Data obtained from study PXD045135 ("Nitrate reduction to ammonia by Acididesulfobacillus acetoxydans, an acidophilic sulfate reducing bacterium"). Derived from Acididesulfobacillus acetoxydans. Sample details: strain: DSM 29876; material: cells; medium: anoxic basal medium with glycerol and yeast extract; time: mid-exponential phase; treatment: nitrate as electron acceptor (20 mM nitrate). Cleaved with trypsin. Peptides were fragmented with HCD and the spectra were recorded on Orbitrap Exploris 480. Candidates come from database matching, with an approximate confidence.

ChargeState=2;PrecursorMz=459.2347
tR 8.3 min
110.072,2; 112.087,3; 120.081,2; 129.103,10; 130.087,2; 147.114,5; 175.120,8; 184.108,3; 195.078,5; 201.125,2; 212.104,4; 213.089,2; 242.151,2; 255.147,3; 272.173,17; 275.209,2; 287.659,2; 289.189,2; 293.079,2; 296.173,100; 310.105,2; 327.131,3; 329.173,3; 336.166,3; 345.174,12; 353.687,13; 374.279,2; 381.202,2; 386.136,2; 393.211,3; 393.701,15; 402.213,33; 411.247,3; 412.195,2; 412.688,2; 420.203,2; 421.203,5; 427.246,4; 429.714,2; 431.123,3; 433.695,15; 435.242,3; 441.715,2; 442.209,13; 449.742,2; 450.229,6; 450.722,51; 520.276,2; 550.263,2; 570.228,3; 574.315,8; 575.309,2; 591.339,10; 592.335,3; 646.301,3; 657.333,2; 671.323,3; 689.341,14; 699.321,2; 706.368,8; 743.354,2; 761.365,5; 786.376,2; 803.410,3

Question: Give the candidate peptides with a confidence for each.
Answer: NPDYRPR
How sure: fairly confident

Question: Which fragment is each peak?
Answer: 296.173 (y(4)²⁺); 450.722 (parent-NH3²⁺); 402.213 (y(6)²⁺); 272.173 (y(2)); 393.701 (y(6)-NH3²⁺); 689.341 (y(5)-NH3); 353.687 (y(5)²⁺); 345.174 (y(5)-NH3²⁺); 591.339 (y(4)); 175.120 (y(1)); 574.315 (y(4)-NH3); 706.368 (y(5)); 450.229 (parent-H2O²⁺); 195.078 (b(2)-NH3); 212.104 (b(2)); 646.301 (b(5)); 255.147 (y(2)-NH3); 327.131 (b(3)); 112.087 (immonium R-NH3); 184.108 (a(2)); 393.211 (y(6)-H2O²⁺); 411.247 (y(3)-NH3); 310.105 (b(3)-NH3); 743.354 (b(6)); 287.659 (y(4)-NH3²⁺); 213.089 (int(PD))

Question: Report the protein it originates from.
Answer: Family 1 extracellular solute-binding protein (DEACI_1562, A0A8S0W7L6), residues 386 to 392.

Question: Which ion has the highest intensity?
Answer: The ion observed at m/z 296.173 is y(4)²⁺. It represents the last 4 residues (YRPR), charge 2+.

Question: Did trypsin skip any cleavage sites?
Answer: No.

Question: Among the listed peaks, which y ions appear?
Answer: y1, y2, y4, y5 and y6.